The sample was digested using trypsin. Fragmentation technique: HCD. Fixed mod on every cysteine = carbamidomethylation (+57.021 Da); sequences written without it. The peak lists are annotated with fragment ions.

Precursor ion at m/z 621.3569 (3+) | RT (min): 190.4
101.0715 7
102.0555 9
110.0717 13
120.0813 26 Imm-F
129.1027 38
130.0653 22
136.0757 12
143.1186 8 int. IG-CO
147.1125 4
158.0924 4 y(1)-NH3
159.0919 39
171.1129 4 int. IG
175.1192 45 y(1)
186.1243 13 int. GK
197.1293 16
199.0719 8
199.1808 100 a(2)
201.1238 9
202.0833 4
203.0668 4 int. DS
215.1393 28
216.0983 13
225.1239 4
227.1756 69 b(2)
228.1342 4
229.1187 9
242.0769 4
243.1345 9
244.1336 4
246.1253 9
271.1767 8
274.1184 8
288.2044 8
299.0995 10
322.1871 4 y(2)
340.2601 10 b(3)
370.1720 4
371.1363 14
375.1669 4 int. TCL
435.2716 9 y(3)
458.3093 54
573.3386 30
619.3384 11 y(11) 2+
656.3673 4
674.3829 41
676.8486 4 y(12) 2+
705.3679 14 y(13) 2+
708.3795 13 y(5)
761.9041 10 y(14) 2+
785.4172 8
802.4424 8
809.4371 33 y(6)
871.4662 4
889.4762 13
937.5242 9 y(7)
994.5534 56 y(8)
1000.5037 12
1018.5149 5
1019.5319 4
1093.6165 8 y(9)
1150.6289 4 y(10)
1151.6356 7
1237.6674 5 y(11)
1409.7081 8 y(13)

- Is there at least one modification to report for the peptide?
  No, none to report.

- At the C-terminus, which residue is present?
  R, that is, arginine.

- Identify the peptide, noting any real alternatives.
  LLLIGDSGVGKTCLLFR
Estimated probability: 0.99